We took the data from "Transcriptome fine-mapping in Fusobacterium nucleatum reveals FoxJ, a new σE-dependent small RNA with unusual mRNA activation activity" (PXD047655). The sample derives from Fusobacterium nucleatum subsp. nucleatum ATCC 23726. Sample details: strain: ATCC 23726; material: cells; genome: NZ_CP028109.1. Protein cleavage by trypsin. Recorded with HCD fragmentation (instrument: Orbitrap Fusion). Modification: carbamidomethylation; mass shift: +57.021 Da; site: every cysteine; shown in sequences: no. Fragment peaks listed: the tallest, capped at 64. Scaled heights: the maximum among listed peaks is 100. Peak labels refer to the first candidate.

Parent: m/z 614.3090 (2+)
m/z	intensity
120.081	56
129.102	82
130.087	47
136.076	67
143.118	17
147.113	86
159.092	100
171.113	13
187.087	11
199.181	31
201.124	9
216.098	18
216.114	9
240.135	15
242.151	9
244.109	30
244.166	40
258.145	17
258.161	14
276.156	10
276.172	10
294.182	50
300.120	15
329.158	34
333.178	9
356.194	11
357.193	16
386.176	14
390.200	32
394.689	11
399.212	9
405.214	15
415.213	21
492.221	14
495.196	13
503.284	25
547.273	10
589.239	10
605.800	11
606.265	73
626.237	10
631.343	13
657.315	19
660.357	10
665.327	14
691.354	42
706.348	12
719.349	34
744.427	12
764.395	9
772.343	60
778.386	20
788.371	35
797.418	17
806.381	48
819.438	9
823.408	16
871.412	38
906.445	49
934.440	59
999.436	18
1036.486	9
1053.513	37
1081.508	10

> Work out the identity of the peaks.
147.113 -> y1, 294.182 -> y2, 329.158 -> b3, 492.221 -> b4, 606.265 -> b5, 719.349 -> b6, 806.381 -> b7, 934.440 -> b8, 1081.508 -> b9, 129.102 -> y1-H2O, 130.087 -> y1-NH3, 276.172 -> y2-H2O, 405.214 -> y3-NH3, 589.239 -> b5-NH3, 788.371 -> b7-H2O, 394.689 -> b7-H2O 2+, 691.354 -> a6, 778.386 -> a7, 906.445 -> a8, 1053.513 -> a9, 605.800 -> prec-NH3 2+, 201.124 -> int. LS, 216.098 -> int. SQ, 120.081 -> Imm-F, 136.076 -> Imm-Y

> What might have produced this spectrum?
RGDYNLSQFK
ID confidence: 99%

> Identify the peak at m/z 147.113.
Peak m/z 147.113 -> y1: the last residue (K), charge 1+.

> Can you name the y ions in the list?
y1 and y2.

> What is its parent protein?
RelA/SpoT domain protein (HMPREF0397_1601, D5REG6), residues 138 to 147.